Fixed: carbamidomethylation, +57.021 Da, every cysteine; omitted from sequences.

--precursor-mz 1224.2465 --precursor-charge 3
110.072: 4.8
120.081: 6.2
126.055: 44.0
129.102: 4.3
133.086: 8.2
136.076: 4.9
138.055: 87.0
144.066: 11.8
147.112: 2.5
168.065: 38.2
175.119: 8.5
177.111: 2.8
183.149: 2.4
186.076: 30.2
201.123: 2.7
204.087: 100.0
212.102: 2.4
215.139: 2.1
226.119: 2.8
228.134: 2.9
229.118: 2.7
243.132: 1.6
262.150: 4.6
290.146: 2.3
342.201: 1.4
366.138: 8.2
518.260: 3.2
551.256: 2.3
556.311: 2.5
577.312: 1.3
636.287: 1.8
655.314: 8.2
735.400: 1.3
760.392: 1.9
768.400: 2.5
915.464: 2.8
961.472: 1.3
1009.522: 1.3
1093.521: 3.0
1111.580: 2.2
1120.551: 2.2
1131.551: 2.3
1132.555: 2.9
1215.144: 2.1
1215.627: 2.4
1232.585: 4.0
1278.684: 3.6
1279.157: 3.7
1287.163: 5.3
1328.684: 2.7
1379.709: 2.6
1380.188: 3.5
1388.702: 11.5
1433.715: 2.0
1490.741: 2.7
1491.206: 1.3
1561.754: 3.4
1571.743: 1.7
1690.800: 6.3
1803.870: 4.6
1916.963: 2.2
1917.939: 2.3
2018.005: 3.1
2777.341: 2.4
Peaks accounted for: 175.119 = y(1) +R; 290.146 = y(2) +D; 518.260 = y(4) +DI; 655.314 = y(5) +H; 768.400 = y(6) +I; 915.464 = y(7) +F; 1131.551 = y(9) +SE; 1232.585 = y(10) +T; 1561.754 = y(13) +ESL; 1690.800 = y(14) +E; 1803.870 = y(15) +I; 1916.963 = y(16) +L; 2018.005 = y(17) +T; 1009.522 = y(17)^2; 201.123 = b(2) +VT; 556.311 = b(5) +QNL; 138.055 = HexNAc fragment; 144.066 = HexNAc fragment; 168.065 = HexNAc-2H2O; 186.076 = HexNAc-H2O; 204.087 = HexNAc; 366.138 = HexHexNAc; 1287.163 = Y0^2; 1388.702 = Y1^2; 215.139 = LT internal; 228.134 = NL internal; 229.118 = DI internal; 243.132 = IE internal; 110.072 = H immonium; 120.081 = F immonium; 1132.555 = y(9) 13C
First choice: VTQN[Glycan:HexNAc3Hex3]LTLIEESLTSEFIHDIDR via the M+2 peak
Posterior probability: 90%
Mods: an N-glycan of composition HexNAc3Hex3 on N4; Theoretical neutral mass: 3667.6987 Da; Explained intensity: 74%; Backbone bonds with an ion: 14 of 21; Precursor neutral mass: 3669.718 Da (M+2 peak)

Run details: The origin of the sample is Homo sapiens. Recorded for this sample: strain: HEK293T; material: cells; genotype: Flag empty vector; treatment: pull-down control (Flag empty vector); extract: anti-Flag immunoprecipitate. enzyme=trypsin. The instrument in this experiment was Q Exactive; ions were fragmented by HCD.